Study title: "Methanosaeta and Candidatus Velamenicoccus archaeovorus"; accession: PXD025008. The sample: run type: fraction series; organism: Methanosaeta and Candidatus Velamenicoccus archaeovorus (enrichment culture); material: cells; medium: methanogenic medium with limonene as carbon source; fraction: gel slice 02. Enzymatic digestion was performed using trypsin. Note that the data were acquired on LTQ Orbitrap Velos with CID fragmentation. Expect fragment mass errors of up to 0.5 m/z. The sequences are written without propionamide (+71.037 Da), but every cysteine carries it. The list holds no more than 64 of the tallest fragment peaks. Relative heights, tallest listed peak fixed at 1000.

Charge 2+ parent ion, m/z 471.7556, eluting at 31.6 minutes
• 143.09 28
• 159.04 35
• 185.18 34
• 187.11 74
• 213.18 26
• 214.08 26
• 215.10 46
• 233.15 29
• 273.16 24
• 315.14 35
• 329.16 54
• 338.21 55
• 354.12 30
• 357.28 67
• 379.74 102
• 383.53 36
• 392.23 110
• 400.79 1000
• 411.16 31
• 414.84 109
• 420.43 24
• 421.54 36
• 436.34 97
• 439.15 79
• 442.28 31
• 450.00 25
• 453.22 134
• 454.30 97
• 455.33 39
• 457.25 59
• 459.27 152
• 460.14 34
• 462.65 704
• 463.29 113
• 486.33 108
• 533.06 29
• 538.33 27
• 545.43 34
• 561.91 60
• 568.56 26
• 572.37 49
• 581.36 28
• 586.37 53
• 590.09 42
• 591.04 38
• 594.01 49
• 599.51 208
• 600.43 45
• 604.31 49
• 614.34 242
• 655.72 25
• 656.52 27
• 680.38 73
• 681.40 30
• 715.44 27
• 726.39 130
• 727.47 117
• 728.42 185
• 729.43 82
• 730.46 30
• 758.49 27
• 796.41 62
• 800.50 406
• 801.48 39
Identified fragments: 357.28 (y(3)); 486.33 (y(4)); 614.34 (y(5)); 800.50 (y(6)); 400.79 (y(6)++); 436.34 (y(7)++); 143.09 (b(2)); 329.16 (b(3)); 457.25 (b(4)); 586.37 (b(5)); 796.41 (b(7)); 439.15 (b(4)-H2O); 462.65 (precursor-H2O++); 159.04 (imm. W); 801.48 (y(6) M+1)
Candidates, best first:
* AAWQEPLK, very high, 99%
Modified residues: none | Chemical formula: C44H67N11O12 | Mass error: -0.4 ppm | Matched intensity: 51% | Cleavages seen: 6 of 7 | Order not fixed by the main ion series: P6-L7